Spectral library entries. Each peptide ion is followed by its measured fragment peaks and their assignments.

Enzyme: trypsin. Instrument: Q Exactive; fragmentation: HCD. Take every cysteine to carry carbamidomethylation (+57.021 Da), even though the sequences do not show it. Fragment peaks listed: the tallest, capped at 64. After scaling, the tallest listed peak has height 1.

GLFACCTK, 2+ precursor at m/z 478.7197
101.072,0.03 | 110.072,0.13 | 115.021,0.06 | 120.081,1.00 imm(F) | 123.989,0.04
129.102,0.10 y1-18 | 133.043,0.07 imm(C(cam)) | 133.061,0.15 | 136.076,0.24 | 142.032,0.03
143.118,0.63 a2 | 160.043,0.09 | 161.027,0.03 | 171.113,0.13 b2 | 174.149,0.06
175.119,0.03 | 178.052,0.22 | 191.118,0.12 FA-28 internal | 192.160,0.14 | 192.999,0.05
199.181,0.23 | 210.025,0.57 | 211.010,0.15 | 211.118,0.03 | 212.041,0.05
212.103,0.12 | 219.113,0.06 FA internal | 223.109,0.05 | 227.176,0.06 | 232.075,0.05 AC internal
235.119,0.04 | 239.113,0.07 | 247.146,0.03 | 248.041,0.06 | 248.161,0.05 y2
249.044,0.08 | 252.036,0.11 | 267.080,0.20 | 268.013,0.03 | 280.129,0.04
318.181,0.03 b3 | 321.068,0.05 CC internal | 331.109,0.03 | 352.193,0.03 | 359.171,0.06
379.143,0.04 FAC internal | 392.105,0.03 ACC internal | 402.143,0.04 | 408.190,0.16 y3 | 474.199,0.10
491.226,0.20 | 533.275,0.03 | 568.223,0.34 y4 | 639.260,0.52 y5 | 641.319,0.04
642.316,0.07 | 676.377,0.04 | 713.349,0.04 | 729.332,0.06 | 786.328,0.33 y6
795.448,0.03 | 825.399,0.04 | 826.439,0.03 | 827.438,0.04
Est. probability: 98%

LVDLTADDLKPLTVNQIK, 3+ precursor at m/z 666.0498
101.071,0.04 imm(Q) | 120.081,0.05 | 129.102,0.32 y1-18 | 130.087,0.07 y1-17 | 146.093,0.03
147.113,0.09 y1 | 163.112,0.05 | 173.091,0.06 TA internal | 178.054,0.09 | 183.149,0.05
185.146,0.05 | 185.165,1.00 a2 | 201.124,0.17 TV internal | 210.025,0.12 | 213.159,0.26 b2
215.104,0.03 VD internal | 215.139,0.04 LT internal | 229.119,0.11 DL internal | 242.186,0.03 y2-18 | 243.110,0.03 NQ internal
260.198,0.07 y2 | 288.119,0.05 TAD internal | 302.099,0.11 ADD internal | 312.157,0.08 DLT-18 internal | 328.187,0.29 b3
330.166,0.10 DLT internal | 383.191,0.04 | 385.137,0.04 | 403.144,0.16 TADD internal | 413.277,0.03
456.777,0.03 y8^2 | 488.237,0.05 | 498.219,0.08 | 502.300,0.10 y4 | 516.230,0.10
520.828,0.05 y9^2 | 525.300,0.03 PLTVN internal | 601.371,0.05 y5 | 613.251,0.05 | 631.258,0.10
653.363,0.05 PLTVNQ internal | 656.852,0.03 | 702.414,0.10 y6 | 727.916,0.08 y13^2 | 728.416,0.08 y13^2 isotope
731.435,0.03 | 744.349,0.04 | 766.447,0.04 | 778.441,0.14 y14^2 | 834.975,0.07 y15^2
883.485,0.04 y16-18^2 | 892.496,0.24 y16^2 | 894.538,0.07 y8-18 | 912.354,0.04 | 912.552,0.76 y8
942.033,0.06 y17^2 | 1040.639,0.14 y9 | 1042.615,0.09 | 1043.589,0.03 | 1153.717,0.06 y10
1268.756,0.04 y11 | 1383.784,0.03 y12 | 1384.785,0.06 | 1454.841,0.03 y13
Est. probability: 99%

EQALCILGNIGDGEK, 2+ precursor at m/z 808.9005
102.055,0.09 a1 | 107.050,0.10 | 115.060,0.08 | 120.081,0.13 | 128.255,0.08
129.066,0.19 | 129.103,0.11 y1-18 | 130.086,0.10 y1-17 | 135.081,0.22 | 136.075,0.54
143.774,0.09 | 163.111,0.09 | 178.053,0.35 | 179.036,0.10 | 196.145,0.25
197.129,0.31 | 210.025,1.00 | 211.009,0.31 | 211.969,0.09 | 214.156,0.49
225.123,0.14 | 240.099,0.28 b2-18 | 242.149,0.11 | 246.128,0.10 | 258.109,0.09 b2
311.136,0.43 b3-18 | 320.206,0.09 | 329.146,0.23 b3 | 333.179,0.19 y3 | 345.162,0.13 ALC internal
353.183,0.12 | 354.168,0.23 | 371.192,0.20 | 424.216,0.12 b4-18 | 473.282,0.19
505.225,0.22 y5 | 516.249,0.13 | 517.239,0.14 | 618.317,0.10 y6 | 685.361,0.36
686.356,0.14 | 772.392,0.37 | 789.369,0.41 y8 | 790.382,0.13 | 869.797,0.09
902.463,0.47 y9 | 903.445,0.14 | 919.466,0.60 | 1015.534,0.13 y10 | 1082.524,0.50
1175.571,0.21 y11 | 1245.569,0.23 | 1246.599,0.23 | 1288.674,0.10 y12 | 1319.617,0.10
1359.695,0.13 y13 | 1374.620,0.38
Est. probability: 99%

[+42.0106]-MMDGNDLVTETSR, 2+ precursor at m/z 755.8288
104.054,0.78 imm(M) | 116.134,0.13 | 120.081,0.19 | 136.076,0.23 | 157.398,0.16
163.112,0.37 | 173.285,0.15 | 174.057,0.20 b1 | 178.053,0.21 | 197.237,0.13
210.026,0.30 | 247.075,0.38 MD internal | 363.200,0.23 y3 | 516.141,0.18 | 593.289,1.00 y5
692.353,0.71 y6 | 805.441,0.39 y7 | 828.520,0.22 | 866.150,0.16 | 920.465,0.41 y8
1034.496,0.19 y9 | 1091.527,0.48 y10 | 1206.565,0.44 y11
Est. probability: 99%